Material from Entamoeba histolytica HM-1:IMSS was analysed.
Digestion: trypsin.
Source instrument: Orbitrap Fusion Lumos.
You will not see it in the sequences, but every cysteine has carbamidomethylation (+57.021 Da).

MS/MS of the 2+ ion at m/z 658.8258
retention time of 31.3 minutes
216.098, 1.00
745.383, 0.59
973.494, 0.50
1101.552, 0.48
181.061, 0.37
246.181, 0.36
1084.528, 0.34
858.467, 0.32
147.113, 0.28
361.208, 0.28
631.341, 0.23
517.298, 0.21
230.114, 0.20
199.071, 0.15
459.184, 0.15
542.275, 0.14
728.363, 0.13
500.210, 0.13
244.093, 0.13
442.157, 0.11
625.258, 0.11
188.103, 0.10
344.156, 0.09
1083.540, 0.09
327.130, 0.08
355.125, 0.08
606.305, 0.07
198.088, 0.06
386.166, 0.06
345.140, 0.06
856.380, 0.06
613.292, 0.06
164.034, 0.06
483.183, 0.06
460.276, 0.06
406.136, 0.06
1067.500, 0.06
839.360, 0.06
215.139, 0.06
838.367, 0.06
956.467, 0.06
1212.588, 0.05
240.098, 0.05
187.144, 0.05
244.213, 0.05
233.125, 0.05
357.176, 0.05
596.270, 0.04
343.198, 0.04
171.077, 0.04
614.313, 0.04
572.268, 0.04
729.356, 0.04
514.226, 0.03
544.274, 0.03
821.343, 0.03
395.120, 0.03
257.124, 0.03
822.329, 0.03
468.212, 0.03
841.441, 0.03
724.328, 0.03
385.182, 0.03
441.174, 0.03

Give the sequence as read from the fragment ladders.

Converting the precursor at m/z 658.8258 (2+) to neutral mass gives 1315.637 Da.

We read the y series from the C-terminus, starting from water plus a proton (19.018):
y1 147.113: +128.095 = K
y2 246.181: +99.068 = V
y3 361.208: +115.027 = D
y4 460.276: +99.068 = V
y5 517.298: +57.022 = G
y6 631.341: +114.043 = N
y7 745.383: +114.042 = N
y8 858.467: +113.084 = L/I
y9 973.494: +115.027 = D
y10 1101.552: +128.058 = Q
MH+ exceeds the last y ion by 215.09, corresponding to a mass that would fit N + T, or Q + S

b ions: N-terminus first, starting mass one proton (1.007):
b2 216.098: +215.091 = a mass that would fit N + T, or Q + S
b3 344.156: +128.058 = Q
b4 459.184: +115.028 = D
b5 572.268: +113.084 = L/I

From these steps alone: (215.091 Da)QDLNNGVDVK. I and L are not distinguished.

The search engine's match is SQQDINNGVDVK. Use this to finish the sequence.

SQ weighs 215.091, for the gap of 215.091.
The peptide's calculated mass is 1315.637 Da.

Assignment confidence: 99%
Fragment ions:
147.113,y1
188.103,a2
198.088,b2-H2O
199.071,b2-NH3
216.098,b2
244.093,int. QD
246.181,y2
257.124,int. QQ
327.130,b3-NH3
343.198,y3-H2O
344.156,b3
357.176,int. QDI
361.208,y3
385.182,int. NNGV
386.166,int. NGVD
441.174,b4-H2O
442.157,b4-NH3
459.184,b4
460.276,y4
517.298,y5
542.275,y10-H2O 2+
544.274,a5
572.268,b5
606.305,y11-H2O 2+
614.313,y6-NH3
631.341,y6
728.363,y7-NH3
745.383,y7
839.360,b8-H2O
841.441,y8-NH3
858.467,y8
956.467,y9-NH3
973.494,y9
1083.540,y10-H2O
1084.528,y10-NH3
1101.552,y10
1212.588,y11-NH3